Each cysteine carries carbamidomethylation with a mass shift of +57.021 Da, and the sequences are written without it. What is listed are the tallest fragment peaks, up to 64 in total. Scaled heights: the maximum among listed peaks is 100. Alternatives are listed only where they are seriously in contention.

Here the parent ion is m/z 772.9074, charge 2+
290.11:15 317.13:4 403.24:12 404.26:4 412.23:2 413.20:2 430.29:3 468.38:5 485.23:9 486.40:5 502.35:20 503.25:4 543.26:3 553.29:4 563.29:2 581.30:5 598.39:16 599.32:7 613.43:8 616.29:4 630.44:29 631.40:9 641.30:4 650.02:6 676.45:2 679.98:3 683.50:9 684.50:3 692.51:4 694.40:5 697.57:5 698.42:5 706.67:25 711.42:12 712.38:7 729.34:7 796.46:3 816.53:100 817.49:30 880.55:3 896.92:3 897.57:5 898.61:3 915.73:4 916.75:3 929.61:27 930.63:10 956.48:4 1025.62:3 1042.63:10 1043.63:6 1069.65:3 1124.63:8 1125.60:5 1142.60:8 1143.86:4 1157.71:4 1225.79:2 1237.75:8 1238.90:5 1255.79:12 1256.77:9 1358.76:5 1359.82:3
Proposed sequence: SVSNDLIWQVIRD
Confidence: very high, 99%
Modifications: none
Formula: C68H109N19O22
Monoisotopic mass: 1543.7995 Da
Intensity explained: 73%
Bond coverage: 10 of 12
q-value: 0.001
Order not fixed by the main ion series: S1-V2, S3-N4
Fragment assignments:
290.11  y2
403.24  y3
502.35  y4
630.44  y5
816.53  y6
929.61  y7
1042.63  y8
1157.71  y9
1358.76  y11
679.98  y11^2+
616.29  b6
1142.60  b10
1255.79  b11
706.67  b12^2+
613.43  y5-NH3
598.39  b6-H2O
711.42  b7-H2O
897.57  b8-H2O
1124.63  b10-H2O
1237.75  b11-H2O
485.23  b5-H2O or y4-NH3
404.26  y3 isotope
631.40  y5 isotope
817.49  y6 isotope
930.63  y7 isotope
1238.90  b11-H2O isotope
1256.77  b11 isotope
1359.82  y11 isotope

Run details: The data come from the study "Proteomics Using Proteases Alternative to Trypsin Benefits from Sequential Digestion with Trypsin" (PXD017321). The sample was prepared from Schizosaccharomyces pombe OY26. Sample details: strain: oy26; material: whole cell lysate; extract: in-gel digest with GluC. Peptides were produced with Glu-C as the protease. Acquisition: CID on LTQ Orbitrap Elite. The fragment scans are low resolution (about ±0.5 m/z).